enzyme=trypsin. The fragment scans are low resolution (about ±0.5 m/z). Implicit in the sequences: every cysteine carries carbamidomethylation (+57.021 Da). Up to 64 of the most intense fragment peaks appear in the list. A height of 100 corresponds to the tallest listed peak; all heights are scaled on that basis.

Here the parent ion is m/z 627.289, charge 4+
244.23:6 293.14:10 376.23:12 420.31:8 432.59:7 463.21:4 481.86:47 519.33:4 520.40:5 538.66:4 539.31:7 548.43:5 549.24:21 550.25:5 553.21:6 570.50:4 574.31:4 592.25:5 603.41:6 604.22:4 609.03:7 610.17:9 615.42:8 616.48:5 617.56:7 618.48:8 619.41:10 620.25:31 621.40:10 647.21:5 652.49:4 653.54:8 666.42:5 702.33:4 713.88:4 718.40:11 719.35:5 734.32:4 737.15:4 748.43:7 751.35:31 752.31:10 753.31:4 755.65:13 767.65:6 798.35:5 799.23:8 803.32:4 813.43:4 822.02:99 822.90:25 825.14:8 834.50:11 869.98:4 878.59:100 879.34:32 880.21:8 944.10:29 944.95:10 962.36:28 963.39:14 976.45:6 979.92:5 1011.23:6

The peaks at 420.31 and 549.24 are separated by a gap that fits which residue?
For a gap of 128.93, the match is glutamate (E), with residue mass 129.04.

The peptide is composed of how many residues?
Residues: 21.

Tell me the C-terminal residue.
Lysine, written K.

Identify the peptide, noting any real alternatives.
IETVHADQSDHDFFIMAELCK (0.99)

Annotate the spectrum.
376.23 = y6++, 420.31 = y3+, 549.24 = y4+, 550.25 = y4+ isotope, 619.41 = y15+++, 620.25 = y5+, 621.40 = y5+ isotope, 653.54 = b17+++, 751.35 = y6+, 752.31 = y6+ isotope, 755.65 = y19+++, 822.02 = b14++, 878.59 = b15++, 944.10 = b16++

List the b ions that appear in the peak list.
b14, b15, b16 and b17.